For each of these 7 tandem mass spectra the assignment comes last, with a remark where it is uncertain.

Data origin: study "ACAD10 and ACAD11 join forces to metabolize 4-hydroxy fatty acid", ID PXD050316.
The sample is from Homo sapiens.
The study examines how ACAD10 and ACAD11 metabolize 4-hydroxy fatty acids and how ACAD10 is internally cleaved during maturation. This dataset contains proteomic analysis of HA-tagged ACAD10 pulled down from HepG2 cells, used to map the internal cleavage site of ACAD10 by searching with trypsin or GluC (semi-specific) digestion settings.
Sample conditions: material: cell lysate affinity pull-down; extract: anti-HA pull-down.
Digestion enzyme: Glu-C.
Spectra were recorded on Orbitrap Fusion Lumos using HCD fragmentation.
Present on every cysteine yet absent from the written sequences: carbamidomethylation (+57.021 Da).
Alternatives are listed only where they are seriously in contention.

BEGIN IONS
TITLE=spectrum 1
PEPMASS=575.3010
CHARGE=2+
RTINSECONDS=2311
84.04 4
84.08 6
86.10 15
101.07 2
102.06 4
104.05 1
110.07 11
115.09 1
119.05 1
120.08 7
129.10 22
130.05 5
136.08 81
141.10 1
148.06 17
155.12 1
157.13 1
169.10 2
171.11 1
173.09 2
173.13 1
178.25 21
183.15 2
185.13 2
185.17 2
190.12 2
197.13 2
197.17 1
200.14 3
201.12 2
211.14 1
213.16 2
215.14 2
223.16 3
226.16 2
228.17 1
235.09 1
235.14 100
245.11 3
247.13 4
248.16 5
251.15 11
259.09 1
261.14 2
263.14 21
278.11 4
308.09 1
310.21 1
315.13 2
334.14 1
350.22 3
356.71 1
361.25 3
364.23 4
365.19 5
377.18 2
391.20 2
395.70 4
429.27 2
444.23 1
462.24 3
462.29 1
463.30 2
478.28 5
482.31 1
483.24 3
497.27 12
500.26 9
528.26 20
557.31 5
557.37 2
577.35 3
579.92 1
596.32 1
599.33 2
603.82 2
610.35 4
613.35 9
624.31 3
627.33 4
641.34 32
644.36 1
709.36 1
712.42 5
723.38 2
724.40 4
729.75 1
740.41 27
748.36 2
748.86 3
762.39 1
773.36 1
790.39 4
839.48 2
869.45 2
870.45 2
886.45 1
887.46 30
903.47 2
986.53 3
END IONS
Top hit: YVYNLHLVE
Certainty: high
Close rivals: none close
Source protein: Plakophilin-2 (PKP2, Q99959) | Protein's organism: Homo sapiens | Observed mass: 1148.587 Da | Order not fixed by the main ion series: none
Matched peaks: 235.14 is a2 | 136.08 is imm Y | 887.46 is y7 | 263.14 is b2 | 528.26 is int. YNLH | 148.06 is y1 | 86.10 is imm L/I | 497.27 is y4 | 110.07 is imm H | 251.15 is int. LH | 130.05 is y1-H2O | 365.19 is int. NLH | 478.28 is int. NLHL | 364.23 is int. LHL | 724.40 is y6 | 102.06 is imm E | 247.13 is y2 | 790.39 is b6 | 278.11 is int. YN | 610.35 is y5 | 395.70 is b6++ | 84.04 is imm E-H2O | 986.53 is y8 | 223.16 is int. LH-CO | 350.22 is int. HLV | 903.47 is b7 | 185.17 is int. LV-CO | 391.20 is int. YNL | 463.30 is int. LHLV | 377.18 is int. VYN | 213.16 is int. LV | 869.45 is y7-H2O | 886.45 is b7-NH3 | 762.39 is a6 | 773.36 is b6-NH3 | 444.23 is y7++

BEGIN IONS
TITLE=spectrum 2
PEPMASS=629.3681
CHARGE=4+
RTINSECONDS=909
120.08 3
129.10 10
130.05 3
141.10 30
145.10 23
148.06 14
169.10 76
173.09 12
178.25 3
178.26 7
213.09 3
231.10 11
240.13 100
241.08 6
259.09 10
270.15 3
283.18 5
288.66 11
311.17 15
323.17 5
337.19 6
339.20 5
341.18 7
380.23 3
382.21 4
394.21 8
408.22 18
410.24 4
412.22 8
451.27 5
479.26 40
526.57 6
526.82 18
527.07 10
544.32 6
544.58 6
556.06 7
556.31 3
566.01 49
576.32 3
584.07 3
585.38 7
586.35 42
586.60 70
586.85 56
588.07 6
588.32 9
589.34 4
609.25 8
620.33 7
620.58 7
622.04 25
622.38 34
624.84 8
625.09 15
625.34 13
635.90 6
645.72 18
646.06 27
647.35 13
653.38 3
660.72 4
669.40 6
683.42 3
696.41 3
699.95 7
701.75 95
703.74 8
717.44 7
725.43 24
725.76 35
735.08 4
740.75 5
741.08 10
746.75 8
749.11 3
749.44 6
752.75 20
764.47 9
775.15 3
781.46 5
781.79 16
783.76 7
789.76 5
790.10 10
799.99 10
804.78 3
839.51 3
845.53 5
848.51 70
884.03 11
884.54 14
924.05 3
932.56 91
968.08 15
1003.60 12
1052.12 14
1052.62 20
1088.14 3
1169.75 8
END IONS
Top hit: no reliable match
Observed mass: 2513.443 Da

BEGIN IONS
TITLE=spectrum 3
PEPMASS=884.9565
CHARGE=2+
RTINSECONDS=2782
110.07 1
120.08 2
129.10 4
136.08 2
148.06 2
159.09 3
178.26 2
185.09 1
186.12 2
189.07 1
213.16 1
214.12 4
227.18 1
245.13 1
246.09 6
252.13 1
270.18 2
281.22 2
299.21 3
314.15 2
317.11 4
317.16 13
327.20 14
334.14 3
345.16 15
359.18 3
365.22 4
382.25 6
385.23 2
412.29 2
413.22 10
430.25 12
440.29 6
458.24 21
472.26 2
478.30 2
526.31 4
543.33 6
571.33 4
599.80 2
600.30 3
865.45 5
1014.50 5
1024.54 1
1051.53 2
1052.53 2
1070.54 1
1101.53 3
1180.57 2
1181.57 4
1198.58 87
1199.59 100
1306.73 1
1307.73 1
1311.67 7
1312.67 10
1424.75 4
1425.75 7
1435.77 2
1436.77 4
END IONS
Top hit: unidentified
Observed mass: 1767.898 Da

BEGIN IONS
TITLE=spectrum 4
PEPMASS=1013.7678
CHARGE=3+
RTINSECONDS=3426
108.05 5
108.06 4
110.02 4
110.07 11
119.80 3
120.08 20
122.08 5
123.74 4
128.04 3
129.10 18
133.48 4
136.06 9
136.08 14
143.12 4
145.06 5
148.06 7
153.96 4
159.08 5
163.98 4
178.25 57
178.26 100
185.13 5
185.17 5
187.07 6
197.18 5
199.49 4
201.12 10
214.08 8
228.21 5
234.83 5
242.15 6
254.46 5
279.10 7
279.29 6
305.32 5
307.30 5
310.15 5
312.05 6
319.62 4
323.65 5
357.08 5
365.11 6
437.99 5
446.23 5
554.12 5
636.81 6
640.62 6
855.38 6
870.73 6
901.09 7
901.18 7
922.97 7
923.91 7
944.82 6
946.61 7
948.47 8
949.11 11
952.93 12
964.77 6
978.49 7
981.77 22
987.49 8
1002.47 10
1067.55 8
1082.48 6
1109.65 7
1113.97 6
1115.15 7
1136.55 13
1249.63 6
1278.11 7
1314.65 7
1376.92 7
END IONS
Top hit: no confident match
Observed mass: 3038.282 Da

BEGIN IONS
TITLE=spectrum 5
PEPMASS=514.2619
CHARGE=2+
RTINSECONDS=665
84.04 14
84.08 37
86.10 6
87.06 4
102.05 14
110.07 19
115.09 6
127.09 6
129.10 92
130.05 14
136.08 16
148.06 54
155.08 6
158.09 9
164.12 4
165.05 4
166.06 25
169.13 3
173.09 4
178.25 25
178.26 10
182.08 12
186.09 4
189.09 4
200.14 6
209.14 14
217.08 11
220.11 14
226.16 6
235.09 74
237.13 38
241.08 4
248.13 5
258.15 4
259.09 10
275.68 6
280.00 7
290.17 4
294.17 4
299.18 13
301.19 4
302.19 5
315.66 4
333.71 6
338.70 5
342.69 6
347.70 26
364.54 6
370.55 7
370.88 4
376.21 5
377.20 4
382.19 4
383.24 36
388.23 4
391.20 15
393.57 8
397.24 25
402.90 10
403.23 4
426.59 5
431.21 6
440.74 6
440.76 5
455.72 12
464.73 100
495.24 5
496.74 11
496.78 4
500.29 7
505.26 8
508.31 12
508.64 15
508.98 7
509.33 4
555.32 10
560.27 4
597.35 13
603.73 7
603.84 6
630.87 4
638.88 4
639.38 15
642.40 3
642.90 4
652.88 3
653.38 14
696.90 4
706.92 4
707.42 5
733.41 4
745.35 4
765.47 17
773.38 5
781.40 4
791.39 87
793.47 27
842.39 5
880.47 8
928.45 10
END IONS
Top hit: VHGRISTEE
Certainty: fairly high
Close rivals: none close
Source protein: Desmoplakin (DSP, P15924) | Protein's organism: Homo sapiens | Observed mass: 1026.509 Da | Order not fixed by the main ion series: G3-T7
Matched peaks: 464.73 is y8++ | 791.39 is y7 | 148.06 is y1 | 237.13 is b2 | 110.07 is imm H | 102.05 is imm E | 209.14 is a2 | 130.05 is y1-H2O | 84.04 is imm E-H2O | 455.72 is y8-H2O++ | 259.09 is y2-H2O | 928.45 is y8 | 880.47 is b8 | 440.74 is b8++ | 431.21 is int. ISTE | 86.10 is imm L/I | 376.21 is b7++ | 773.38 is y7-H2O | 733.41 is b7-H2O

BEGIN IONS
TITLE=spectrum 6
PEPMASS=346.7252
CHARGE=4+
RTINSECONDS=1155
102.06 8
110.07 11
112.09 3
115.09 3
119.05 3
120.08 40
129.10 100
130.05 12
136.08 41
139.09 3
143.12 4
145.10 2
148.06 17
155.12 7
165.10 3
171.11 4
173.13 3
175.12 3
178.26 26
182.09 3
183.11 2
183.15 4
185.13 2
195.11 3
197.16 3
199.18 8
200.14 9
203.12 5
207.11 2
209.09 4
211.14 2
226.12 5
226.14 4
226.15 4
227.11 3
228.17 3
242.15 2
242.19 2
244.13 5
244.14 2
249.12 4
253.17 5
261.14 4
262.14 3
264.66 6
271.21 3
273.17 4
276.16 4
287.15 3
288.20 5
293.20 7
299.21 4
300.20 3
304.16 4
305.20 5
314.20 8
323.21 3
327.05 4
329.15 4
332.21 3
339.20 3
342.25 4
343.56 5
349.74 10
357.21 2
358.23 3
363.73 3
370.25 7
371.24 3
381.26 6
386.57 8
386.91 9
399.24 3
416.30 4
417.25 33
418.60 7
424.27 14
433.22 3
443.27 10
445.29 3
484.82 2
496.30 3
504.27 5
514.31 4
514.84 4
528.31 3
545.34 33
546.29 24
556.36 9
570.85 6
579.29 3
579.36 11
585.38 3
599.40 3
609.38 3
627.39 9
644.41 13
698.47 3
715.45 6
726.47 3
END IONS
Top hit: LLSRAKAVKLRE
Certainty: high
Close rivals: none close
Source protein: A-kinase anchor protein 17A (AKAP17A, Q02040) | Protein's organism: Homo sapiens | Observed mass: 1382.872 Da | Order not fixed by the main ion series: S3-K6
Matched peaks: 417.25 is y3 | 545.34 is y4 | 148.06 is y1 | 424.27 is y11+++ | 644.41 is y5 | 130.05 is y1-H2O | 579.36 is y10++ | 443.27 is int. SRAK | 386.91 is y10+++ 13C | 102.06 is imm E | 199.18 is a2 | 386.57 is y10+++ | 370.25 is int. AKAV | 570.85 is y10-NH3++ | 264.66 is y4-NH3++ | 715.45 is y6 | 299.21 is int. KAV | 304.16 is y2 | 273.17 is y4++ | 528.31 is y4-NH3 | 358.23 is y6++ | 399.24 is y3-H2O | 112.09 is imm R-NH3

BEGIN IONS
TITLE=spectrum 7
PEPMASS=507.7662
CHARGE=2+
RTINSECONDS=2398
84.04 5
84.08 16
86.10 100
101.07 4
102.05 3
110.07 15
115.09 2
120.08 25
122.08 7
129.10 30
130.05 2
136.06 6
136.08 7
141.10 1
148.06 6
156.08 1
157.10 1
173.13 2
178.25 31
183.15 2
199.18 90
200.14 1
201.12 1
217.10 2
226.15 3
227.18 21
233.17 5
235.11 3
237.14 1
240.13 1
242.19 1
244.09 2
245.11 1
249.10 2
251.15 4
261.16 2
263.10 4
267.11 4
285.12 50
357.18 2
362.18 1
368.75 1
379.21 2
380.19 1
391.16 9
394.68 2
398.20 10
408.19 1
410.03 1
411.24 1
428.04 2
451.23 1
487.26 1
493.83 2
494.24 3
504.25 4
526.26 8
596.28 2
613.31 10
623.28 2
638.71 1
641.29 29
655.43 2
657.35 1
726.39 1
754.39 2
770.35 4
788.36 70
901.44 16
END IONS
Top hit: LLFDQLHE
Certainty: high
Close rivals: none close
Source protein: Protein-L-isoaspartate(D-aspartate) O-methyltransferase (PCMT1, P22061) | Protein's organism: Homo sapiens | Observed mass: 1013.518 Da | Order not fixed by the main ion series: none
Matched peaks: 86.10 is imm L/I | 199.18 is a2 | 788.36 is y6 | 285.12 is y2 | 641.29 is y5 | 120.08 is imm F | 227.18 is b2 | 901.44 is y7 | 110.07 is imm H | 398.20 is y3 | 391.16 is int. FDQ | 526.26 is y4 | 148.06 is y1 | 233.17 is int. LF-CO | 84.04 is imm E-H2O | 770.35 is y6-H2O | 101.07 is imm Q | 251.15 is int. LH | 263.10 is int. FD | 504.25 is int. LFDQ | 267.11 is y2-H2O | 102.05 is imm E | 235.11 is int. FD-CO | 494.24 is int. DQLH | 130.05 is y1-H2O | 261.16 is int. LF | 394.68 is y6++ | 244.09 is int. DQ | 623.28 is y5-H2O | 379.21 is int. QLH | 357.18 is int. DQL | 380.19 is y3-H2O | 451.23 is y7++